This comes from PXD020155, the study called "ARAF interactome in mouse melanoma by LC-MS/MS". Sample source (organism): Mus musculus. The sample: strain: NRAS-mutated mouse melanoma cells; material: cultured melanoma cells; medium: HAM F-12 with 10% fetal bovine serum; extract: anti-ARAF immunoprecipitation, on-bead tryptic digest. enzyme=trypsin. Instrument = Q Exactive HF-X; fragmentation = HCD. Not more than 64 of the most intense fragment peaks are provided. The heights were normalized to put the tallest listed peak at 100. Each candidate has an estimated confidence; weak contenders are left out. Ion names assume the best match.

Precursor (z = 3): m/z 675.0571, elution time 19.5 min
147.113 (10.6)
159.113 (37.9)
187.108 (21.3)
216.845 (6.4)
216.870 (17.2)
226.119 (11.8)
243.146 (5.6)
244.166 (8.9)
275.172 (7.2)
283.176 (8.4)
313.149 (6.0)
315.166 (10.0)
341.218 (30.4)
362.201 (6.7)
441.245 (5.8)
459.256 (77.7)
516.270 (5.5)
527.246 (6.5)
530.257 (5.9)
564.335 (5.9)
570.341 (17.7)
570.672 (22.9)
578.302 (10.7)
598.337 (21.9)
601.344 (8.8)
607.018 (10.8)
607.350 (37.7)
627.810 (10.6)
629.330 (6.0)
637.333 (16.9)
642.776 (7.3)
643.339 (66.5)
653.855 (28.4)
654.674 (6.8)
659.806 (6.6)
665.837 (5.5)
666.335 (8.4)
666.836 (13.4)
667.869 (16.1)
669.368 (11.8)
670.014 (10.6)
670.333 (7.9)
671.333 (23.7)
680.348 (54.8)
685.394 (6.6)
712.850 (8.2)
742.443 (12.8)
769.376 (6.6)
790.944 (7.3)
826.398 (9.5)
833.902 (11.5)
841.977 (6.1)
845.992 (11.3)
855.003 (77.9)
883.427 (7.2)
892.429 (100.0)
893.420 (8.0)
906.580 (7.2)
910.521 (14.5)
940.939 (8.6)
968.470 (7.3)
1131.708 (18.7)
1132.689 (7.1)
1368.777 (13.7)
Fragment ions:
147.113 → y1
159.113 → a2
187.108 → b2
244.166 → y2
313.149 → int(PQS)
315.166 → b3
341.218 → y3
570.341 → y15^3
570.672 → y15^3 M+1
578.302 → int(PQSHK)
643.339 → b12^2
742.443 → y13^2
841.977 → b15^2
845.992 → y15-18^2
855.003 → y15^2
906.580 → y8
910.521 → y16-17^2
1131.708 → y10
Best hit: SVQPQSHKPQPARKLPPK (prob. 99%)
Mods: none | Chemical formula: C90H151N29O24 | Explained intensity: 36% | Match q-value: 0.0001 | Protein: La-related protein 1 (Larp1, Q6ZQ58) | Residues: 159-176 | Protein's organism: Mus musculus | Neutral mass: 2022.149 Da | Residues whose order the peaks leave open: S1-V2, P4-Q5, S6-K8, P9-Q10, P11-A12, R13-L15